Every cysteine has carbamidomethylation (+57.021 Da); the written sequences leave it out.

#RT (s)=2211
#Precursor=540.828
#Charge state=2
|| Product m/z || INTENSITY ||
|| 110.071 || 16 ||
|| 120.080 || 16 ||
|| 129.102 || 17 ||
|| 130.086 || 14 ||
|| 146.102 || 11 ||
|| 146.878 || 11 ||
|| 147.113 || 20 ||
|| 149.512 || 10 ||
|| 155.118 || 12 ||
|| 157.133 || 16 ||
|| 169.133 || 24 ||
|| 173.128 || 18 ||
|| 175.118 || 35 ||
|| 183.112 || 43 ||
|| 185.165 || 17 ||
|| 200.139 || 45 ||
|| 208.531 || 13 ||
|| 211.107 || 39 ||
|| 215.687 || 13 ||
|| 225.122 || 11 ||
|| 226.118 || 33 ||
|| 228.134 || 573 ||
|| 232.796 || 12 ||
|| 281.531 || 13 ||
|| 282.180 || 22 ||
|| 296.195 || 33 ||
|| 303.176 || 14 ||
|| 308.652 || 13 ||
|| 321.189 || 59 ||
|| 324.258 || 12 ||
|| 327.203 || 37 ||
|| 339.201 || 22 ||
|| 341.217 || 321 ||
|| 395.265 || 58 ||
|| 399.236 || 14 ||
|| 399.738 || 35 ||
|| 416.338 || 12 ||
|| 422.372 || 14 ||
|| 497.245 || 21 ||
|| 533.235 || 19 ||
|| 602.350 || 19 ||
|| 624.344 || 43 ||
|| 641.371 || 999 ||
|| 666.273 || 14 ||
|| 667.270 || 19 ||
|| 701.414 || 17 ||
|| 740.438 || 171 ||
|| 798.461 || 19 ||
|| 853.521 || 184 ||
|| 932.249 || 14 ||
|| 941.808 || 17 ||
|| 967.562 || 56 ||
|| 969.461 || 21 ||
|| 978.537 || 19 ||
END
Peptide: INLVPQIQR (0.99)
PTMs: none; Calculated mass: 1079.6451 Da; Explained intensity: 79%; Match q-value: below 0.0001; Observed mass: 1079.641 Da
Matched peaks: 175.118 y1; 303.176 y2; 641.371 y5; 321.189 y5^2; 740.438 y6; 853.521 y7; 967.562 y8; 228.134 b2; 341.217 b3; 399.236 y3-NH3; 624.344 y5-NH3; 211.107 b2-NH3; 200.139 a2; 226.118 internal PQ; 327.203 internal NLV; 339.201 internal PQI

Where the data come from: Sample origin: Flavobacterium johnsoniae UW101. Cells fractionated into membrane, soluble and culture fluid; SDS-PAGE, 12 gel bands excised, in-gel trypsin digestion; label-free LC-MS/MS on Orbitrap Fusion Lumos. Conditions of this sample: strain: UW101; extract: SDS-PAGE gel bands, trypsin digest. The digestion used trypsin. Analysis was carried out on Orbitrap Fusion Lumos.